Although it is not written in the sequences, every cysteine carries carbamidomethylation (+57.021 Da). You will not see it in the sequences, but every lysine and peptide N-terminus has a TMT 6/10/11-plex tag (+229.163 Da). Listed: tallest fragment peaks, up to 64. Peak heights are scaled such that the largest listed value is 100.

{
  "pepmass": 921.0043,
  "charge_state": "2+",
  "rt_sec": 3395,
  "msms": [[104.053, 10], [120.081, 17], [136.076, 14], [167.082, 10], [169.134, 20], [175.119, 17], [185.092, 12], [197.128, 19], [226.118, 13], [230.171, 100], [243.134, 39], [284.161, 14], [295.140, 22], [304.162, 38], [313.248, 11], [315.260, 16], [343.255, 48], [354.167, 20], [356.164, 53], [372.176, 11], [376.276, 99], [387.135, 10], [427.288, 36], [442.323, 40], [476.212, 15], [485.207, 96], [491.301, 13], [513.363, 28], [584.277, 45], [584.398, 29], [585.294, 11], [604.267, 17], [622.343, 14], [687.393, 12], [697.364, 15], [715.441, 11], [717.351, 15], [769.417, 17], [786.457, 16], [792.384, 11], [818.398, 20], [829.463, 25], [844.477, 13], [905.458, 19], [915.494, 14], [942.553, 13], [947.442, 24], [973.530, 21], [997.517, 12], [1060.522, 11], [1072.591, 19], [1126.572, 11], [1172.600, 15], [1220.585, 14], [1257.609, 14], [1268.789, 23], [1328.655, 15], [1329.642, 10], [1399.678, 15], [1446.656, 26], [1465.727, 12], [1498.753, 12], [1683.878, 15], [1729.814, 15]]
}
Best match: LVAAMEEVFMDK 99%
Modifications: only the fixed ones | Theoretical neutral mass: 1839.9880 Da | Precursor error: +3.3 ppm | Backbone bonds with an ion: 11 of 11 | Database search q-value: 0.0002 | Species: Rattus norvegicus | Order taken from the database: none
Annotated peaks: 104.05: immonium M, 120.08: immonium F, 230.17: intact tag, 315.26: a1, 343.26: b1, 376.28: y1, 442.32: b2, 491.30: y2, 513.36: b3, 584.40: b4, 622.34: y3, 715.44: b5, 769.42: y4, 844.48: b6, 973.53: b7, 997.52: y6, 1072.59: b8, 1126.57: y7, 1257.61: y8, 1328.66: y9, 1399.68: y10, 1465.73: b11, 1498.75: y11

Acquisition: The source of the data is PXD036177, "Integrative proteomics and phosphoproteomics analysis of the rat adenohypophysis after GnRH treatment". The sample material stems from Rattus norvegicus. Experimental condition: material: adenohypophysis; multiplexed conditions: negative control and GnRH (gonadorelin) treated. Digested with trypsin. Fragment spectra were generated by HCD and measured on Q Exactive HF.